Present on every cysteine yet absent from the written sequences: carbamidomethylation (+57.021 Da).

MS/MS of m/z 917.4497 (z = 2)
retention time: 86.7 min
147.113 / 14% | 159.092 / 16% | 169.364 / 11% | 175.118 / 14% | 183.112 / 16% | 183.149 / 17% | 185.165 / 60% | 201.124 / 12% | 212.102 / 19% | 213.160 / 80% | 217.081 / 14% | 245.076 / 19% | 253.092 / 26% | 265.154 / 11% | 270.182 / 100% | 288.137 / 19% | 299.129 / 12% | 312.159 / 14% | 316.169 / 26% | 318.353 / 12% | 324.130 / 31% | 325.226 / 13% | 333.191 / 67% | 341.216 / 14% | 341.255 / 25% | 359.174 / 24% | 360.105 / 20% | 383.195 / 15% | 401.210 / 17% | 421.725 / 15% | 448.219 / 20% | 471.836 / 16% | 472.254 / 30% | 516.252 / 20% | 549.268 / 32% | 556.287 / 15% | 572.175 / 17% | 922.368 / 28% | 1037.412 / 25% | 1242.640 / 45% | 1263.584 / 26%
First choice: VLGVMALLDEDETDWK, 99%
Molecular formula: C81H128N18O28S | Precursor mass error: -1.0 ppm | Backbone bonds with an ion: 8 of 15 | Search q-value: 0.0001 | Source protein: Inorganic pyrophosphatase (MMYC01_205040, A0A175W3S0) | Position in protein: 279-294 | Organism: Madurella mycetomatis | Neutral mass: 1832.885 Da
Marked peaks:
mz,ion
147.11,y1
159.09,immonium W
185.17,a2
213.16,b2
217.08,internal TD
245.08,internal DE
270.18,b3
288.14,internal GVM
316.17,y2-NH3
333.19,y2
359.17,internal GVMA
360.11,internal DED
448.22,y3
549.27,y4
1037.41,y8
1263.58,y10

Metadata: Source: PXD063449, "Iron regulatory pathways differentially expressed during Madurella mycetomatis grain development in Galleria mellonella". Species: Madurella mycetomatis. Digestion was done with trypsin. Instrument and fragmentation method: Q Exactive, HCD.